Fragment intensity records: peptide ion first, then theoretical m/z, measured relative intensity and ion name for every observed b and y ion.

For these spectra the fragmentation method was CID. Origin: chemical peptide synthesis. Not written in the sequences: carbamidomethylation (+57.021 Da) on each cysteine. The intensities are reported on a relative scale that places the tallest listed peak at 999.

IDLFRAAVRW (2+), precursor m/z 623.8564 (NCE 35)
BEGIN PEAKS
205.097:20 (y1+)
361.198:10 (y2+)
453.259:10 (y7++)
509.801:999 (y8++)
521.811:80 (b9++)
531.304:649 (y4+)
567.314:10 (y9++)
602.341:70 (y5+)
645.372:10 (b5+)
787.446:10 (b7+)
886.515:40 (b8+)
1042.616:20 (b9+)
END PEAKS

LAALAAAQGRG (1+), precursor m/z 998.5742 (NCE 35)
BEGIN PEAKS
289.162:20 (y3+)
369.250:20 (b4+)
417.220:40 (y4+)
440.287:120 (b5+)
488.258:120 (y5+)
511.324:270 (b6+)
559.295:80 (y6+)
582.361:170 (b7+)
630.332:130 (y7+)
710.420:110 (b8+)
743.416:120 (y8+)
767.441:70 (b9+)
814.453:110 (y9+)
885.490:50 (y10+)
923.542:999 (b10+)
END PEAKS

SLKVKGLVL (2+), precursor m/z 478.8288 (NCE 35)
BEGIN PEAKS
201.123:250 (b2+)
231.170:174 (y2+)
329.218:98 (b3+)
363.747:33 (b7++)
378.771:999 (y7++)
401.276:33 (y4+)
413.281:825 (b8++)
428.287:282 (b4+)
435.313:98 (y8++)
529.371:217 (y5+)
556.382:119 (b5+)
613.403:33 (b6+)
628.439:619 (y6+)
726.487:271 (b7+)
756.534:565 (y7+)
825.556:282 (b8+)
END PEAKS

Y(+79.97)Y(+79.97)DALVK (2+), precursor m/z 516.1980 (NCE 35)
BEGIN PEAKS
147.113:90 (y1+)
215.655:330 (y4++)
246.181:440 (y2+)
273.168:70 (y5++)
359.265:500 (y3+)
394.683:70 (y6++)
430.302:410 (y4+)
487.067:390 (b2+)
545.329:579 (y5+)
602.094:450 (b3+)
673.131:559 (b4+)
786.215:949 (b5+)
788.359:200 (y6+)
885.283:999 (b6+)
END PEAKS

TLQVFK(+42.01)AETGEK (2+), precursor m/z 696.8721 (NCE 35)
BEGIN PEAKS
215.139:50 (b2+)
276.155:10 (y2+)
317.656:10 (y6++)
333.177:140 (y3+)
343.198:220 (b3+)
402.709:20 (y7++)
415.742:10 (b7++)
434.225:280 (y4+)
442.266:220 (b4+)
476.243:40 (y8++)
525.777:10 (y9++)
563.267:310 (y5+)
589.334:130 (b5+)
589.806:959 (y10++)
634.304:599 (y6+)
646.348:20 (y11++)
759.440:320 (b6+)
804.410:460 (y7+)
830.477:180 (b7+)
951.478:999 (y8+)
959.520:210 (b8+)
1050.547:659 (y9+)
1060.567:180 (b9+)
1117.589:40 (b10+)
1178.605:270 (y10+)
1246.631:280 (b11+)
END PEAKS

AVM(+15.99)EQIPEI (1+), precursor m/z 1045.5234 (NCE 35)
BEGIN PEAKS
447.191:20 (b4+)
471.281:10 (y4+)
575.249:100 (b5+)
688.333:999 (b6+)
914.429:60 (b8+)
END PEAKS

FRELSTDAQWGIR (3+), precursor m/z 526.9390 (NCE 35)
BEGIN PEAKS
175.119:109 (y1+)
266.156:125 (y4++)
288.203:125 (y2+)
304.177:47 (b2+)
330.185:156 (y5++)
345.224:999 (y3+)
365.703:172 (y6++)
367.695:31 (b6++)
423.217:78 (y7++)
425.209:281 (b7++)
433.219:31 (b3+)
460.727:671 (b8++)
473.741:109 (y8++)
517.257:62 (y9++)
531.304:874 (y4+)
546.303:125 (b4+)
617.796:500 (b10++)
633.336:109 (b5+)
638.320:16 (y11++)
646.307:203 (b11++)
659.362:406 (y5+)
702.849:312 (b12++)
716.371:234 (y12++)
730.399:125 (y6+)
734.383:109 (b6+)
845.426:62 (y7+)
849.410:172 (b7+)
920.447:94 (b8+)
1048.506:109 (b9+)
END PEAKS

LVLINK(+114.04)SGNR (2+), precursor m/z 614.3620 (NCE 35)
BEGIN PEAKS
175.119:30 (y1+)
213.160:180 (b2+)
289.162:40 (y2+)
326.244:330 (b3+)
338.180:10 (y5++)
346.183:110 (y3+)
395.202:110 (y6++)
398.258:20 (b6++)
433.215:340 (y4+)
439.328:110 (b4+)
441.774:40 (b7++)
451.744:140 (y7++)
470.285:30 (b8++)
508.286:999 (y8++)
527.306:60 (b9++)
553.371:110 (b5+)
557.820:569 (y9++)
675.353:210 (y5+)
789.396:639 (y6+)
795.509:140 (b6+)
882.541:80 (b7+)
902.480:350 (y7+)
939.562:40 (b8+)
1015.564:280 (y8+)
1053.605:30 (b9+)
END PEAKS

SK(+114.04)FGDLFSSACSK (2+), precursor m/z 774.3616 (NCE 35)
BEGIN PEAKS
234.145:10 (y2+)
330.177:210 (b2+)
394.175:110 (y3+)
455.227:10 (b7++)
465.213:80 (y4+)
477.246:280 (b3+)
534.267:50 (b4+)
542.259:10 (b9++)
552.245:170 (y5+)
609.777:10 (y11++)
639.277:410 (y6+)
649.294:160 (b5+)
657.793:20 (b11++)
701.309:20 (b12++)
730.846:80 (y12++)
762.378:160 (b6+)
786.345:330 (y7+)
899.429:290 (y8+)
909.446:250 (b7+)
996.479:100 (b8+)
1014.456:110 (y9+)
1071.478:589 (y10+)
1083.510:60 (b9+)
1154.548:90 (b10+)
1218.546:999 (y11+)
1314.578:50 (b11+)
1401.610:30 (b12+)
END PEAKS

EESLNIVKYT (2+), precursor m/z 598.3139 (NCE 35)
BEGIN PEAKS
259.092:105 (b2+)
283.129:500 (y2+)
346.124:53 (b3+)
411.224:999 (y3+)
457.253:105 (b8++)
459.209:53 (b4+)
469.271:26 (y8++)
510.292:789 (y4+)
533.793:79 (y9++)
538.785:368 (b9++)
573.251:53 (b5+)
623.376:210 (y5+)
686.336:158 (b6+)
737.419:421 (y6+)
785.404:315 (b7+)
850.503:105 (y7+)
913.499:289 (b8+)
937.535:158 (y8+)
1076.562:131 (b9+)
END PEAKS

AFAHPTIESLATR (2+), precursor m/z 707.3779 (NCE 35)
BEGIN PEAKS
427.209:170 (b4+)
494.277:40 (y9++)
547.320:50 (y5+)
562.807:120 (y10++)
598.325:50 (y11++)
671.859:10 (y12++)
676.362:50 (y6+)
738.393:10 (b7+)
789.446:20 (y7+)
867.436:20 (b8+)
890.494:60 (y8+)
987.547:999 (y9+)
1124.606:30 (y10+)
END PEAKS

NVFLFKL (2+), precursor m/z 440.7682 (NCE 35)
BEGIN PEAKS
132.102:50 (y1+)
214.119:340 (b2+)
260.197:60 (y2+)
334.213:10 (y5++)
361.187:130 (b3+)
375.221:250 (b6++)
383.747:60 (y6++)
407.265:80 (y3+)
474.271:60 (b4+)
520.349:110 (y4+)
621.340:100 (b5+)
667.418:999 (y5+)
749.434:210 (b6+)
766.486:20 (y6+)
END PEAKS

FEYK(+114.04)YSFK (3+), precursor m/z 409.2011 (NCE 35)
BEGIN PEAKS
147.113:30 (y1+)
272.642:40 (y4++)
277.118:400 (b2+)
294.181:60 (y2+)
341.663:390 (b4++)
381.213:410 (y3+)
393.711:180 (y5++)
423.195:80 (b5++)
440.182:60 (b3+)
466.711:90 (b6++)
475.243:999 (y6++)
539.764:40 (y7++)
540.245:30 (b7++)
544.277:390 (y4+)
682.320:30 (b4+)
END PEAKS

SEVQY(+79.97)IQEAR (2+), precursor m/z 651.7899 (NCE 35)
BEGIN PEAKS
217.082:110 (b2+)
246.156:90 (y2+)
316.150:90 (b3+)
375.199:150 (y3+)
444.209:50 (b4+)
494.218:210 (y7++)
503.257:210 (y4+)
543.753:999 (y8++)
616.341:250 (y5+)
687.239:150 (b5+)
800.323:130 (b6+)
859.371:420 (y6+)
928.381:100 (b7+)
987.430:230 (y7+)
1057.424:70 (b8+)
1086.498:80 (y8+)
1128.461:50 (b9+)
END PEAKS